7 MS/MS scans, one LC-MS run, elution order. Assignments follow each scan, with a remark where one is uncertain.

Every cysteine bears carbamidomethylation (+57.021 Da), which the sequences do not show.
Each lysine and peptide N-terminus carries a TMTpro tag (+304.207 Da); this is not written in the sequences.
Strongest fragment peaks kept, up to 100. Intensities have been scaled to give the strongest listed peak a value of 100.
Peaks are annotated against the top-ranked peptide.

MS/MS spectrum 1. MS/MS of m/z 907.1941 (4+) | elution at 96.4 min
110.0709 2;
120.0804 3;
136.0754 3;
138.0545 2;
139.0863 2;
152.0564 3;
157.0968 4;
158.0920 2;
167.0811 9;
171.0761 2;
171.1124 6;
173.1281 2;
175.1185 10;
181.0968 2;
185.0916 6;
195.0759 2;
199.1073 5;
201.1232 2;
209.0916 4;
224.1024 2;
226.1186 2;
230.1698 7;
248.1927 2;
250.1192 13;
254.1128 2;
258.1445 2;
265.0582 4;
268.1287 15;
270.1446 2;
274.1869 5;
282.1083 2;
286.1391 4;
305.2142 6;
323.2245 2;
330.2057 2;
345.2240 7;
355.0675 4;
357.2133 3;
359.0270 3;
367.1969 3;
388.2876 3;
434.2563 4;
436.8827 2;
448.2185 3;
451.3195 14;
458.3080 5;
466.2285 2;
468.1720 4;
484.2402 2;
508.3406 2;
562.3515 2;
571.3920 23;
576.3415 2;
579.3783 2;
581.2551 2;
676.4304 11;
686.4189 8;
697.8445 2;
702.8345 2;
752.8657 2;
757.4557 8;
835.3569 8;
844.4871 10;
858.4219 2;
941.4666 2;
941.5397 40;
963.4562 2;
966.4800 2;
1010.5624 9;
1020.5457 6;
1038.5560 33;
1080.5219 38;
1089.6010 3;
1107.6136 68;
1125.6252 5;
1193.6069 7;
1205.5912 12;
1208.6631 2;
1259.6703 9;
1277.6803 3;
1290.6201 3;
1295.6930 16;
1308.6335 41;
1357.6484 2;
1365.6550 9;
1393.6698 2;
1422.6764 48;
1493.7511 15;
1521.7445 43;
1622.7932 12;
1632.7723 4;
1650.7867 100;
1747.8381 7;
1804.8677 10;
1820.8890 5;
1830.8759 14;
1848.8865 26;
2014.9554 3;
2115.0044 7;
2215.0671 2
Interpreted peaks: y(1) +R = 175.1185; y(3) +GL = 345.2240; y(4) +L = 458.3080; y(5) +L = 571.3920; y(6) +D = 686.4189; y(7) +A = 757.4557; y(8) +S = 844.4871; y(9) +P = 941.5397; y(11) +PS(+79.97) = 1205.5912; y(13) +ST = 1393.6698; b(2) +RD = 576.3415; b(7) = 1080.5219; b(8) +I = 1193.6069; b(9) +N(+0.98) = 1308.6335; b(10) +G = 1365.6550; b(11) +G = 1422.6764; b(12) +V = 1521.7445; b(13) +E = 1650.7867; b(14) +P = 1747.8381; b(15) +T = 1848.8865; y(1)-NH3 = 158.0920; y(10)-H3PO4 = 1010.5624; y(11)-H3PO4 = 1107.6136; y(12)-H3PO4 = 1208.6631; y(13)-H3PO4 = 1295.6930; b(9)-H2O = 1290.6201; b(11)-H2O++ = 702.8345; b(12)-NH3++ = 752.8657; b(13)-H2O = 1632.7723; b(15)-H2O = 1830.8759; b(17)-H2O = 2014.9554; b(19)-H2O = 2215.0671; a(12) = 1493.7511; a(13) = 1622.7932; a(15) = 1820.8890; int(GV) = 157.0968; int(PS-H2O) = 167.0811; int(LG) = 171.1124; int(TV-CO) = 173.1281; int(PT-H2O) = 181.0968; int(PS) = 185.0916; int(PT) = 199.1073; int(TV) = 201.1232; int(PS(+79.97)) = 265.0582; int(IN(+0.98)G) = 286.1391; int(PTPST) = 484.2402; cleaved tag = 305.2142
Call: RDTSSNDIN(+0.98)GGVEPTPSTVSTPS(+79.97)PSADLLGLR (highly likely)
Error: -0.2 ppm

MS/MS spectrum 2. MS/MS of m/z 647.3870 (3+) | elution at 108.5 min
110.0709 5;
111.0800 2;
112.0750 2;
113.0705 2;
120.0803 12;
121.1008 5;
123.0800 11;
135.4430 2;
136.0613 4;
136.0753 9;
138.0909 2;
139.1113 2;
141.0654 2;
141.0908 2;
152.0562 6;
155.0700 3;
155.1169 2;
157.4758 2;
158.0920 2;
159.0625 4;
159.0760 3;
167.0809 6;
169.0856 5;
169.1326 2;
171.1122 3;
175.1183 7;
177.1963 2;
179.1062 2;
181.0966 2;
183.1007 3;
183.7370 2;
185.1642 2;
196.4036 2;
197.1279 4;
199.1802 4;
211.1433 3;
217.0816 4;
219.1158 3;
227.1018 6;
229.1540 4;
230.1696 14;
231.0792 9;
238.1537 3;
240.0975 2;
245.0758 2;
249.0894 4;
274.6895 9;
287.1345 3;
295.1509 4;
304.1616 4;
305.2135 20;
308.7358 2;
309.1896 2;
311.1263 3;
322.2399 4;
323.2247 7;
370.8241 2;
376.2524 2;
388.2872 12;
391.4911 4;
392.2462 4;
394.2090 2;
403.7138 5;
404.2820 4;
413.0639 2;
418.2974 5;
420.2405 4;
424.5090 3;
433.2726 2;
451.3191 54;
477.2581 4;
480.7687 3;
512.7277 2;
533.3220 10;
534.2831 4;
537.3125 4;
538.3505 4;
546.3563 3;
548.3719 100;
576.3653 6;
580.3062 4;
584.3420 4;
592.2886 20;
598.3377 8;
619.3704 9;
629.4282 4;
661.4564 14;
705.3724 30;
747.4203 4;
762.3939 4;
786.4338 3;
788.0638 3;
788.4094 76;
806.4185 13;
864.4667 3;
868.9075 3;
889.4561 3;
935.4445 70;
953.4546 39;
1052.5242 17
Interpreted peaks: y(1) +K = 451.3191; y(2) +P = 548.3719; y(2)++ = 274.6895; y(3) +L = 661.4564; b(2) +GD = 477.2581; b(3) +D = 592.2886; b(4) +I = 705.3724; b(5) +T = 806.4185; b(6) +M(+15.99) = 953.4546; b(7) +V = 1052.5242; b(5)-H2O = 788.4094; b(6)-CH4SO = 889.4561; b(6)-H2O = 935.4445; int(LP) = 211.1433; int(TM(+15.99)-H2O) = 231.0792; int(TM(+15.99)) = 249.0894; cleaved tag = 305.2135
Call: GDDITM(+15.99)VLILPK isolated at M+1 (almost certain)

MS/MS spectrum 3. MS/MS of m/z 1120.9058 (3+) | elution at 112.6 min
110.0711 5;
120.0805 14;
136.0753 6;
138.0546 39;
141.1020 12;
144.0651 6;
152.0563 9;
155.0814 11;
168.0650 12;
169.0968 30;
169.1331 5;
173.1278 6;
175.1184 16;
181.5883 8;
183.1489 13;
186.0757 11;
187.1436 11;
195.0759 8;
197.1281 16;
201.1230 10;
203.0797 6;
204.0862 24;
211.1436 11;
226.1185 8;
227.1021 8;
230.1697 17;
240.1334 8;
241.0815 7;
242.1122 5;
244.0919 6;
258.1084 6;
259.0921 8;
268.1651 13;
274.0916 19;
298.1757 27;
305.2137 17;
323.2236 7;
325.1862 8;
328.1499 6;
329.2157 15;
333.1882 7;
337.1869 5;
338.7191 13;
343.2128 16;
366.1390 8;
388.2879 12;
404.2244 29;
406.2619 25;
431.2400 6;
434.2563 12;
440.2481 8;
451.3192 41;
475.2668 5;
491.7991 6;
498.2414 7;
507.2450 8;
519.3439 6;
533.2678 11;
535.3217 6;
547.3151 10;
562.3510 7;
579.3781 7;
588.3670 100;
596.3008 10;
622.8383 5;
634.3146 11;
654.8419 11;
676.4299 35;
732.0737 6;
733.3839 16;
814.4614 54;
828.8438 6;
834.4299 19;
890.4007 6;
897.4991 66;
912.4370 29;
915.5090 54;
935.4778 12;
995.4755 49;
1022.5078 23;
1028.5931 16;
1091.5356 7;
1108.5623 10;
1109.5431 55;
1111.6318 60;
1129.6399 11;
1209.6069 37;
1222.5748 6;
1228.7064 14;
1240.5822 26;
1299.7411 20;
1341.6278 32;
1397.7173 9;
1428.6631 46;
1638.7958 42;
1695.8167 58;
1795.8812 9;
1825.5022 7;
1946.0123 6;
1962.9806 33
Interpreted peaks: y(1) +R = 175.1184; y(3) +GT = 333.1882; y(4) +A = 404.2244; y(5) +E = 533.2678; y(6) +T = 634.3146; y(7) +V = 733.3839; y(8) +T = 834.4299; y(9) +T = 935.4778; y(10) +S = 1022.5078; y(11) +S = 1109.5431; y(12) +M = 1240.5822; y(13) +T = 1341.6278; y(14) +S = 1428.6631; y(16) +PL = 1638.7958; y(17) +G = 1695.8167; y(20) +PAV = 1962.9806; b(1) +T = 406.2619; b(2) +L = 519.3439; b(5) +S(+79.97)PE = 912.4370; b(10) = 1397.7173; y(11)-H2O = 1091.5356; y(12)-H2O = 1222.5748; b(3)-H3PO4 = 588.3670; b(5)-H3PO4 = 814.4614; b(6)-H3PO4 = 915.5090; b(6)-H2O = 995.4755; b(7)-H3PO4 = 1028.5931; b(7)-H2O = 1108.5623; b(8)-H3PO4 = 1129.6399; b(8)-H2O = 1209.6069; b(9)-H3PO4 = 1228.7064; b(10)-H3PO4 = 1299.7411; int(AP-CO) = 141.1020; int(GP) = 155.0814; int(AP) = 169.0968; int(TV-CO) = 173.1278; int(PL-CO) = 183.1489; int(TV) = 201.1230; int(PL) = 211.1436; int(PE) = 227.1021; int(APA) = 240.1334; int(EAG) = 258.1084; int(VAP) = 268.1651; int(PLS) = 298.1757; int(PAVG) = 325.1862; int(PET) = 328.1499; int(PAVGPL) = 535.3217; cleaved tag = 305.2137
Call: TLS(+79.97)PETITVAPAVGPLSTMSSTTVTEAGTR isolated at M+1 (almost certain)

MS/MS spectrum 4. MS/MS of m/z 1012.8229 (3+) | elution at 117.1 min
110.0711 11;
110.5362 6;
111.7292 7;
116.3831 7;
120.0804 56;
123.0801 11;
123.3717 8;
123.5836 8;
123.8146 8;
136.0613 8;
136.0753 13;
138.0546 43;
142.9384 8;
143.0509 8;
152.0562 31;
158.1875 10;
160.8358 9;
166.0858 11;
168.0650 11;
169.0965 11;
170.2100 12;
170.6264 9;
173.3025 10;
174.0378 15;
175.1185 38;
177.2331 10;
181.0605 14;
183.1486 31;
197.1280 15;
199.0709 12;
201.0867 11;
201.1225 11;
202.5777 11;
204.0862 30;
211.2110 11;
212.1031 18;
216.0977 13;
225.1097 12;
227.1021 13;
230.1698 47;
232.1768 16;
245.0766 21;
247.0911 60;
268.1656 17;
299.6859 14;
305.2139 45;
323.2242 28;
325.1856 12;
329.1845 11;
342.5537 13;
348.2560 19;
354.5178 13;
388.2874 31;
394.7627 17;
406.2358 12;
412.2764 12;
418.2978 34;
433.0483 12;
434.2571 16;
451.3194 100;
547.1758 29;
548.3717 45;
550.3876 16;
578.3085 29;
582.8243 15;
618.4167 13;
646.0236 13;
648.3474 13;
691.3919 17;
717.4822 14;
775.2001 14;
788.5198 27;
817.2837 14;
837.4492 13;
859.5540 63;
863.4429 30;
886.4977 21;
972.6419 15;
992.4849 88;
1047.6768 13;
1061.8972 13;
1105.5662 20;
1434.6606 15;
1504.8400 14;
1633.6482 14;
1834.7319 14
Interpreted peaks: y(1) +F = 166.0858; b(1) +I = 418.2978; b(3) +VT = 618.4167; b(4) +V = 717.4822; b(5) +A = 788.5198; b(6) +A = 859.5540; b(7) +I = 972.6419; Imm-F = 120.0804; cleaved tag = 305.2139
Call: IVTVAAISQDSNPAT(+79.97)PNVSTNM(+15.99)EEF isolated at M+1 (less likely); alternatively IVTVAAIS(+79.97)QDSNPATPNVSTNM(+15.99)EEF isolated at M+1 (less likely); alternatively IVTVAAISQDSNPATPNVS(+79.97)TNM(+15.99)EEF isolated at M+1 (less likely); alternatively IVTVAAISQDS(+79.97)NPATPNVSTNM(+15.99)EEF isolated at M+1 (less likely)
The fragments leave the site open.

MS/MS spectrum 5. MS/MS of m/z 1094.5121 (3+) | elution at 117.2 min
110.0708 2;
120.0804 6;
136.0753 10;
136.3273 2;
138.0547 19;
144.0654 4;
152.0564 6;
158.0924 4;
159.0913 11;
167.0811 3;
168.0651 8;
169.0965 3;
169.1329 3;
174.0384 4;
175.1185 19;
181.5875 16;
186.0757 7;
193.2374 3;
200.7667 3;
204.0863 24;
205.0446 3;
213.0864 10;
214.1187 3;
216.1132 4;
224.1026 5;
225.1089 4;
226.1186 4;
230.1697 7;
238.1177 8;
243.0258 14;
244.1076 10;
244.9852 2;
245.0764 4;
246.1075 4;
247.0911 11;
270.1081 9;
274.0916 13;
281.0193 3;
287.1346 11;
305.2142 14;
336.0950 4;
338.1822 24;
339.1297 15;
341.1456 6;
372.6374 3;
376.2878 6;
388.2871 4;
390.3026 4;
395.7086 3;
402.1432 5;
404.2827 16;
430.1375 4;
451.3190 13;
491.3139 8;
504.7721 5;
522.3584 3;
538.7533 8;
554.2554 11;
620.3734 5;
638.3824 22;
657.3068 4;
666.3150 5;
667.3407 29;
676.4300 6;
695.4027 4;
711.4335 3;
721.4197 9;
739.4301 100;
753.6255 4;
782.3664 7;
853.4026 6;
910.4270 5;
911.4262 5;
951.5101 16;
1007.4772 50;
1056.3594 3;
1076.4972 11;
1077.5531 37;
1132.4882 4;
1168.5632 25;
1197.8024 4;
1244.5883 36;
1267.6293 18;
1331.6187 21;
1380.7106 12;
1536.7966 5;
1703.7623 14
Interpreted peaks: y(1) +R = 175.1185; y(2) +Y = 338.1822; y(4) +SE = 554.2554; y(5) +I = 667.3407; y(6) +D = 782.3664; y(7) +A = 853.4026; y(8) +G = 910.4270; y(9) +P = 1007.4772; b(1) +V = 404.2827; b(2) +S = 491.3139; b(3) +F = 638.3824; b(4) +T = 739.4301; b(6) +PD = 951.5101; b(8) +GC = 1168.5632; b(9) +V = 1267.6293; b(10) +L = 1380.7106; b(12) +VG = 1536.7966; y(1)-NH3 = 158.0924; y(3)-H2O++ = 225.1089; y(10)-H3PO4 = 1076.4972; y(10)-H3PO4++ = 538.7533; y(12)-H3PO4 = 1244.5883; y(13)-H3PO4 = 1331.6187; y(13)-H3PO4++ = 666.3150; y(16)-H3PO4 = 1703.7623; b(3)-H2O = 620.3734; b(4)-H2O = 721.4197; a(1) = 376.2878; a(4) = 711.4335; int(PA) = 169.0965; int(PD) = 213.0864; int(GW-CO) = 216.1132; int(PGA) = 226.1186; int(GW) = 244.1076; int(PDG) = 270.1081; int(PAS(+79.97)) = 336.0950; int(PGAD) = 341.1456; int(PDGC) = 430.1375; Imm-F = 120.0804; Imm-Y = 136.0753; Imm-W = 159.0913; cleaved tag = 305.2142; y(8) iso1 = 911.4262
Call: VSFTPDGCVLVGWESPAS(+79.97)PGADISEYR isolated at M+1 (almost certain)

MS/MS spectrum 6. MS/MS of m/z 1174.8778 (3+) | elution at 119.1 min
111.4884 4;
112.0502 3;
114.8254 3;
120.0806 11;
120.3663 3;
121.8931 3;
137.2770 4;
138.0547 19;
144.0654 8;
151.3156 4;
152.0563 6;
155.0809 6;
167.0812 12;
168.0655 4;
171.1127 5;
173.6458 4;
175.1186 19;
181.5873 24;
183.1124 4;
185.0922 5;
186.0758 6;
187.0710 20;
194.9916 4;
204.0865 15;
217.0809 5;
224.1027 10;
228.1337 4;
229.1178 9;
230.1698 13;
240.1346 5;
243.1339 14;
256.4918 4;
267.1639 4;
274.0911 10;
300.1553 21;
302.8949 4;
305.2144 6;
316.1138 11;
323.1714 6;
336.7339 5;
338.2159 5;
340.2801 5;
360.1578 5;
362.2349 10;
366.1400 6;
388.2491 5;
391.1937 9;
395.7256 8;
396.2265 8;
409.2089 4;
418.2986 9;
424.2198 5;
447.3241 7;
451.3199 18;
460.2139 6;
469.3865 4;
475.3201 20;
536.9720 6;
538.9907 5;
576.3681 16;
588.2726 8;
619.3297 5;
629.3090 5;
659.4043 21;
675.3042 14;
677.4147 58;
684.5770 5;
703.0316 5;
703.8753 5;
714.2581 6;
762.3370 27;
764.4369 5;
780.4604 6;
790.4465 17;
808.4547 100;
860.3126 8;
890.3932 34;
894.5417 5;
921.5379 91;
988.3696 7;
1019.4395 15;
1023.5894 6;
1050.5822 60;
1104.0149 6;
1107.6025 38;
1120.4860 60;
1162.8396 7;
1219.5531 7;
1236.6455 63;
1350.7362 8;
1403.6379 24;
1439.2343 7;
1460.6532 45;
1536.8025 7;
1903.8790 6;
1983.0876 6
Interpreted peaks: y(1) +R = 175.1186; y(3) +SE = 391.1937; y(7) = 860.3126; y(9) +GA = 988.3696; b(1) +G = 362.2349; b(2) +I = 475.3201; b(3) +T = 576.3681; b(4) +T = 677.4147; b(5) +M = 808.4547; b(6) +I = 921.5379; b(7) +E = 1050.5822; b(8) +G = 1107.6025; b(9) +E = 1236.6455; y(4)-H3PO4 = 460.2139; y(5)-H3PO4 = 588.2726; y(6)-H3PO4 = 675.3042; y(7)-H3PO4 = 762.3370; y(9)-H3PO4 = 890.3932; y(10)-H3PO4 = 1019.4395; y(11)-H3PO4 = 1120.4860; y(12)-H3PO4 = 1219.5531; y(14)-H3PO4 = 1403.6379; y(15)-H3PO4 = 1460.6532; b(4)-H2O = 659.4043; b(5)-H2O = 790.4465; a(2) = 447.3241; a(5) = 780.4604; int(GP) = 155.0809; int(PS-H2O) = 167.0812; int(LG) = 171.1127; int(PS) = 185.0922; int(EG) = 187.0710; int(SE) = 217.0809; int(EV) = 229.1178; int(IE) = 243.1339; int(IEG) = 300.1553; int(EGE) = 316.1138; cleaved tag = 305.2144
Call: GITTMIEGELGEVEAEGPSVTEGASSQS(+79.97)SER isolated at M+1 (highly likely)

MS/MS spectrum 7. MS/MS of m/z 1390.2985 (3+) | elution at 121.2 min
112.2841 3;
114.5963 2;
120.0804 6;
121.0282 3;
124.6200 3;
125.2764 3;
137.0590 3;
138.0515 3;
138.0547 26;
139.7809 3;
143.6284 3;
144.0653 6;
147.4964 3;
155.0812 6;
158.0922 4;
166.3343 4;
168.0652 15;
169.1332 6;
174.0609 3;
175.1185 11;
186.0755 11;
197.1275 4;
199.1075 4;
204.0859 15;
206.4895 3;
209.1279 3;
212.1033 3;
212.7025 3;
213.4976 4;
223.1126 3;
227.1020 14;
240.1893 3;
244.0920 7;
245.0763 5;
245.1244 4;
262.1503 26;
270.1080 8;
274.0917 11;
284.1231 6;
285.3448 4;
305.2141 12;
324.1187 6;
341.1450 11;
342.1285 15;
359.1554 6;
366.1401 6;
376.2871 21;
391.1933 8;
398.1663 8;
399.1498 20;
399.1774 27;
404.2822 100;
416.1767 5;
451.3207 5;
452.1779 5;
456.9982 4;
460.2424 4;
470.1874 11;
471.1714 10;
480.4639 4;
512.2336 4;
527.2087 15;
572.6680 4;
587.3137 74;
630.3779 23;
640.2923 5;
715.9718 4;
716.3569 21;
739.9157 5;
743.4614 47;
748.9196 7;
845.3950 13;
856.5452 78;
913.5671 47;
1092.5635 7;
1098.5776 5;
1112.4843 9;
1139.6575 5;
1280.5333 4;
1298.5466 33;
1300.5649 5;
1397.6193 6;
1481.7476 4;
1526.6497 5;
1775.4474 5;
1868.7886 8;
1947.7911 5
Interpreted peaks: y(1) +R = 175.1185; y(2) +S = 262.1503; y(3) +E = 391.1933; y(5) +PV = 587.3137; y(6) +E = 716.3569; y(7) +E = 845.3950; b(1) +V = 404.2822; b(3) +PE = 630.3779; b(4) +L = 743.4614; b(5) +L = 856.5452; b(6) +G = 913.5671; b(8) +PE = 1139.6575; y(1)-NH3 = 158.0922; y(2)-NH3 = 245.1244; a(1) = 376.2871; int(GP) = 155.0812; int(PV-CO) = 169.1332; int(PV) = 197.1275; int(PE-CO) = 199.1075; int(PE) = 227.1020; int(DQ) = 244.0920; int(ED) = 245.0763; int(GPD) = 270.1080; int(GPE) = 284.1231; int(PED-H2O) = 324.1187; int(PDQ) = 341.1450; int(PED) = 342.1285; int(GPDQ) = 398.1663; int(GPED) = 399.1498; int(PEDQ) = 470.1874; int(PEDE) = 471.1714; cleaved tag = 305.2141
Call: VPELLGPEDQLVLGPDQPEDEVGES(+79.97)S(+79.97)EEEPVESR isolated at M+1 (highly likely)

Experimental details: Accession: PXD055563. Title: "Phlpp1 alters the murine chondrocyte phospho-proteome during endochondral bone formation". The analysed material came from Mus musculus. Experimental condition: material: chondrocytes; extract: phosphopeptide enriched (Fe-NTA); fraction: 12. enzyme=trypsin. The instrument in this experiment was Orbitrap Fusion Lumos.